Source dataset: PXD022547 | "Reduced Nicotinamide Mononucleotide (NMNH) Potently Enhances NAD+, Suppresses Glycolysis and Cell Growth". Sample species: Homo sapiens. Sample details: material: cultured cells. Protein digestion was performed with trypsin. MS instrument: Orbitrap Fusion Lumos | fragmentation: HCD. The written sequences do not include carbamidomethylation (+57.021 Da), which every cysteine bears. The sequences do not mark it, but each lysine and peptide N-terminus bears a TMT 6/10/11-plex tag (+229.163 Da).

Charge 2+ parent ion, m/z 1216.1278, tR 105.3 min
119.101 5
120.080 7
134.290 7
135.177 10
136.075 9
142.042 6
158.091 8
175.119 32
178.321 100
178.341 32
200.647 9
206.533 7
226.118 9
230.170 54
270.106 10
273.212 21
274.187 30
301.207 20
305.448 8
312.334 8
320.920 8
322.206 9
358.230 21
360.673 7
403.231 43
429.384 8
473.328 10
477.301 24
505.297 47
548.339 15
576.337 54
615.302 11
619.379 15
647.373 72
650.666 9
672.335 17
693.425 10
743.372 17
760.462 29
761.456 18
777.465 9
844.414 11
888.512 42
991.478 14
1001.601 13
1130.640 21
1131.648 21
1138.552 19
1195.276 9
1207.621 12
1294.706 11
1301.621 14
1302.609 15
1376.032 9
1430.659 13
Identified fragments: y1 +R = 175.12; y2 +V = 274.19; y3 +E = 403.23; y5 +PD = 615.30; y6 +G = 672.34; y7 +A = 743.37; y8 +T = 844.41; y9 +F = 991.48; y10 +F = 1138.55; y11 +Y = 1301.62; y12 +E = 1430.66; b1 +A = 301.21; b2 +G = 358.23; b3 +F = 505.30; b4 +A = 576.34; b5 +A = 647.37; b6 +L = 760.46; b7 +Q = 888.51; b8 +L = 1001.60; b9 +E = 1130.64; y1-NH3 = 158.09; a1 = 273.21; a3 = 477.30; a4 = 548.34; a5 = 619.38; precursor-NH3++ = 1207.62; int. AGP = 226.12; immonium F = 120.08; immonium Y = 136.08; tag ion = 230.17; b9 isotope = 1131.65
Sequence: AGFAALQLEYFFTAGPDEVR (99%)
Modified residues: only the fixed ones
Elemental formula: C111[13C]4H168N25[15N]O32
Error: -0.5 ppm
Explained intensity: 69%
Species: Homo sapiens
Observed mass: 2430.241 Da